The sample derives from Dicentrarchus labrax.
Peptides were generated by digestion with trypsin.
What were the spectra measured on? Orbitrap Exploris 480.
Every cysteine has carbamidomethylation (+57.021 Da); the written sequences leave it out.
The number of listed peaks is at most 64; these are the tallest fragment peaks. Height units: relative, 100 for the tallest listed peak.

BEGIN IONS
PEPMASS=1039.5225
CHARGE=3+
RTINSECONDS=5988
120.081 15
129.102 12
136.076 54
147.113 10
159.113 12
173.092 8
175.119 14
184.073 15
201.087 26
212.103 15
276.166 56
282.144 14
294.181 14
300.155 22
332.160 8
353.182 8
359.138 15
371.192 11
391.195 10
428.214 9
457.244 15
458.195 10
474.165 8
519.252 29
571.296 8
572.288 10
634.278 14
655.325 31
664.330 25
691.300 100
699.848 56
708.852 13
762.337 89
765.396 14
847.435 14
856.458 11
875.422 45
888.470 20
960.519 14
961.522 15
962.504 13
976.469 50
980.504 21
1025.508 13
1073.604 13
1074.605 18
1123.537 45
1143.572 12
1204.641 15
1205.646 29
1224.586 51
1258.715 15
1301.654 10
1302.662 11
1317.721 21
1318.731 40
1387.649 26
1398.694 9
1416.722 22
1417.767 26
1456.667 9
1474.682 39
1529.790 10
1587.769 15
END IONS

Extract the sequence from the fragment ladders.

The precursor is at m/z 1039.5225, its charge is 3+, and its neutral mass is 3115.546 Da.

y ladder, read from the C-terminal end, beginning with water plus a proton (19.018):
y1 175.119: +156.101 = R
y2 276.166: +101.047 = T
y3 391.195: +115.029 = D
y4 519.252: +128.057 = Q
y5 634.278: +115.026 = D
y6 691.300: +57.022 = G
y7 762.337: +71.037 = A
y8 875.422: +113.085 = L/I
y9 976.469: +101.047 = T
y10 1123.537: +147.068 = F
y11 1224.586: +101.049 = T
y12 1387.649: +163.063 = Y
y13 1474.682: +87.033 = S
y14 1587.769: +113.087 = L/I
End of the y ladder to MH+: 1528.78 = a stretch of undetermined residues

Here is the b series, read from the N-terminus and starting from a proton (1.007):
b2 201.087: +200.080 = a gap that fits A + E (order open)
b3 300.155: +99.068 = V
b4 371.192: +71.037 = A
b5 428.214: +57.022 = G
b? 980.504: +552.290 = a stretch of undetermined residues
b? 1143.572: +163.068 = Y
b? 1529.790: +386.218 = a stretch of undetermined residues

So far the sequence reads (200.080 Da)VAG(552.290 Da)Y(386.218 Da)LSYTFTLAGDQDTR, with masses in place of the unread parts. Each L may be isoleucine.

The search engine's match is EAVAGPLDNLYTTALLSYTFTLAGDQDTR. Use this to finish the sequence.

200.080 = EA (calculated 200.080)
552.290 = PLDNL (calculated 552.291)
386.218 = TTAL (calculated 386.217)
Its calculated mass is 3115.535 Da, and the precursor gives 3115.546.

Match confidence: 99%
Annotation: 120.081 = F immonium, 136.076 = Y immonium, 173.092 = a_2, 175.119 = y_1, 201.087 = b_2, 276.166 = y_2, 282.144 = b_3-H2O, 300.155 = b_3, 353.182 = b_4-H2O, 371.192 = b_4, 391.195 = y_3, 428.214 = b_5, 519.252 = y_4, 634.278 = y_5, 691.300 = y_6, 762.337 = y_7, 875.422 = y_8, 976.469 = y_9, 980.504 = b_10, 1123.537 = y_10, 1143.572 = b_11, 1224.586 = y_11, 1387.649 = y_12, 1398.694 = b_14-H2O, 1456.667 = y_13-H2O, 1474.682 = y_13, 1529.790 = b_15, 1587.769 = y_14